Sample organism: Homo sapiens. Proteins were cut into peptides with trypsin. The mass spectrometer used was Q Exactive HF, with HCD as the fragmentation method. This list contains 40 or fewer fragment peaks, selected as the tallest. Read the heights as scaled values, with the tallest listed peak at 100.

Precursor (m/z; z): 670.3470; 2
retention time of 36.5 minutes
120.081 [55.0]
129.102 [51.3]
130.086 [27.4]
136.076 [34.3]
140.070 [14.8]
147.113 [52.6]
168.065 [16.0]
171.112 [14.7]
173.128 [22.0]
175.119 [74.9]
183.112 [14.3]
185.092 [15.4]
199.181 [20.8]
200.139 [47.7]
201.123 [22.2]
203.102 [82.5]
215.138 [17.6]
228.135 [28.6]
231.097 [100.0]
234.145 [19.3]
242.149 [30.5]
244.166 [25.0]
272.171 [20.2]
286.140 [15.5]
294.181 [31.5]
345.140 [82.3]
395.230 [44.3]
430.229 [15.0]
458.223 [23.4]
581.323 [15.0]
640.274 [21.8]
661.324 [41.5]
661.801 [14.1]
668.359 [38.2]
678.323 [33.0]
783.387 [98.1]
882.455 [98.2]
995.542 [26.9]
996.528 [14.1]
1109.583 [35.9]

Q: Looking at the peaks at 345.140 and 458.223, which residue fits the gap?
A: Subtraction gives 113.083, which matches the residue mass of leucine or isoleucine (L/I) (113.084).

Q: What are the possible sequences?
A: TENLVDSSVTFK - probable, 90%

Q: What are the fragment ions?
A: 120.081 imm(F), 129.102 y1-H2O, 130.086 y1-NH3, 147.113 y1, 173.128 internal-VT-CO, 183.112 internal-VT-H2O, 200.139 internal-NL-CO, 201.123 internal-VT, 203.102 a2, 228.135 internal-NL, 231.097 b2, 294.181 y2, 345.140 b3, 395.230 y3, 430.229 a4, 458.223 b4, 581.323 y5, 668.359 y6, 783.387 y7, 882.455 y8, 995.542 y9, 1109.583 y10

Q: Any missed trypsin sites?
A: Count: 0.